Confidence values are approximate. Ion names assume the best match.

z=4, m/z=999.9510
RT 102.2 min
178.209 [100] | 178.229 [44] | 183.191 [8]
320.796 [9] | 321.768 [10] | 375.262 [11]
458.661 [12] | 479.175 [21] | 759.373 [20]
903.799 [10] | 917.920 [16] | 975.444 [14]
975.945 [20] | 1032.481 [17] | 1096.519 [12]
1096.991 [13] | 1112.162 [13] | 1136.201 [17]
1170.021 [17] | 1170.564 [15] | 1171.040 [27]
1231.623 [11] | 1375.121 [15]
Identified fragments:
  759.373 y12++
  917.920 y15++
  975.444 y16++
  1170.021 y19++
  1112.162 y26+++
  479.175 b4+
  975.945 y16++ 13C
Possible identities:
- ADYEIASK[GG]EQDFFFELDAMDHLQSFIADC[Carbamidomethyl]DRR: weak, 60%
- something unlisted: weak, 40%

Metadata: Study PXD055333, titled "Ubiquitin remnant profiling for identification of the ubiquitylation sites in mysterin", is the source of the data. The sample analysed here came from Homo sapiens. Protein digestion was performed with trypsin. Instrument and fragmentation method: Orbitrap Fusion Lumos, HCD.